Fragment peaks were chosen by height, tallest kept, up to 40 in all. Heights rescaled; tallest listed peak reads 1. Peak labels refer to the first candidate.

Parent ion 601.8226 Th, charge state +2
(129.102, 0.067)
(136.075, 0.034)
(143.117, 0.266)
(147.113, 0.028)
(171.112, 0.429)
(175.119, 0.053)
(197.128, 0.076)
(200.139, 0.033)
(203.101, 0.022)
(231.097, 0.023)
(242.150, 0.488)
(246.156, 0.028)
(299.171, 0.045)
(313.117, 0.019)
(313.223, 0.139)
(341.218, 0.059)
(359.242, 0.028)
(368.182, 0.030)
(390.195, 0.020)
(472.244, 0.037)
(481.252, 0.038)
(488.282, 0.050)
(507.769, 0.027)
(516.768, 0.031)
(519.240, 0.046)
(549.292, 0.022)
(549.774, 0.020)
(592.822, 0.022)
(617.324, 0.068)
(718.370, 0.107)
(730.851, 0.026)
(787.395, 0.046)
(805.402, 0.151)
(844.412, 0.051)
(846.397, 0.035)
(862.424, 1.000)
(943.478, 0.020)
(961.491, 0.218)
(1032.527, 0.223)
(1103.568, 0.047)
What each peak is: 175.119 [y1 +R]; 246.156 [y2 +A]; 359.242 [y3 +I]; 488.282 [y4 +E]; 617.324 [y5 +E]; 718.370 [y6 +T]; 805.402 [y7 +S]; 862.424 [y8 +G]; 961.491 [y9 +V]; 481.252 [y9 2+]; 1032.527 [y10 +A]; 516.768 [y10 2+]; 1103.568 [y11 +A]; 171.112 [b2 +VA]; 242.150 [b3 +A]; 341.218 [b4 +V]; 787.395 [y7-H2O]; 943.478 [y9-H2O]; 472.244 [y9-H2O 2+]; 507.769 [y10-H2O 2+]; 143.117 [a2]; 313.223 [a4]; 592.822 [p-H2O 2+]; 203.101 [int(TE-CO)]; 231.097 [int(TE)]; 299.171 [int(AAVG)]
Possible sequences:
1. VAAVGSTEEIAR (99%)
Modifications: none; Elemental formula: C50H87N15O19; Precursor mass error: +0.3 ppm; From protein: Dihydropyrimidinase (hydA, A0ABV1D6P5); Protein positions: 28-39; Species: Enterocloster hominis; Observed mass: 1201.631 Da

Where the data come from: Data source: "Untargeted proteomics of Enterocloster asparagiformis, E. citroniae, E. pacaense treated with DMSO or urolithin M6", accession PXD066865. Recorded for this sample: material: cell lysate; treatment: vehicle (DMSO); time: 4 h. The enzyme used for digestion was trypsin. Run on Orbitrap Fusion.